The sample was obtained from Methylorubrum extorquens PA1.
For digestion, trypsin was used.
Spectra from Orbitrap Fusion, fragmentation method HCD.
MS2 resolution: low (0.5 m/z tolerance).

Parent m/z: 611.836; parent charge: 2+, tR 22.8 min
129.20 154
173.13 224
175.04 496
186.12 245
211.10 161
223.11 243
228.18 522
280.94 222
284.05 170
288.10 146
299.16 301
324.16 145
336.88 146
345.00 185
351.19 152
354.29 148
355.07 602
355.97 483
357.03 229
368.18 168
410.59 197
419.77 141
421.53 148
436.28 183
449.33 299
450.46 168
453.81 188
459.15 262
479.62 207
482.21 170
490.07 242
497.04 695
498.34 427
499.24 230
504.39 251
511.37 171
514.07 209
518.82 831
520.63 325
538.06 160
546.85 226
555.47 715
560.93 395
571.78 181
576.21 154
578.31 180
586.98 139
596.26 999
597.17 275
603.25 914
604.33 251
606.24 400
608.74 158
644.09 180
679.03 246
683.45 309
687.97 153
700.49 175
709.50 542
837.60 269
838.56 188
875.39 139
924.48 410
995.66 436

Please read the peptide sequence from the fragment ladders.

A precursor at m/z 611.836 with charge 2+ means a neutral mass of 1221.657 Da.

y series (read from the C-terminus; start 19.018, water plus a proton):
y1 175.04: +156.02 = R
y3 345.00: +169.96 = possibly A + V, or G + L/I
y4 459.15: +114.15 = N
y5 596.26: +137.11 = H
y6 709.50: +113.24 = L/I
y7 837.60: +128.10 = K/Q
y8 924.48: +86.88 = S
y9 995.66: +71.18 = A
Remainder from the last y ion to MH+: 227.00 = possibly A + R, or K/Q + V, or L/I + N

b-ion ladder, read starting at the N-terminus, from a single proton (1.007):
b2 228.18: +227.17 = possibly A + R, or K/Q + V, or L/I + N
b3 299.16: +70.98 = A
b5 514.07: +214.91 = possibly K/Q + S, or N + T

What the steps support is [gap 227.17]AS(K/Q)LHN[gap 169.96]R; they leave the rest open. Mass does not tell L from I, so L stands for either.

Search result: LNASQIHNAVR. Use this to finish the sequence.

227.17 = LN (calculated 227.127)
169.96 = AV (calculated 170.106)
Its calculated mass is 1221.658 Da, and the precursor gives 1221.657.

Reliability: secure
What each peak is:
175.04,y1
345.00,y3
459.15,y4
596.26,y5
709.50,y6
355.07,y6^2
837.60,y7
924.48,y8
995.66,y9
498.34,y9^2
555.47,y10^2
228.18,b2
299.16,b3
514.07,b5
211.10,b2-17
368.18,b4-18
603.25,precursor-18^2
597.17,y5+i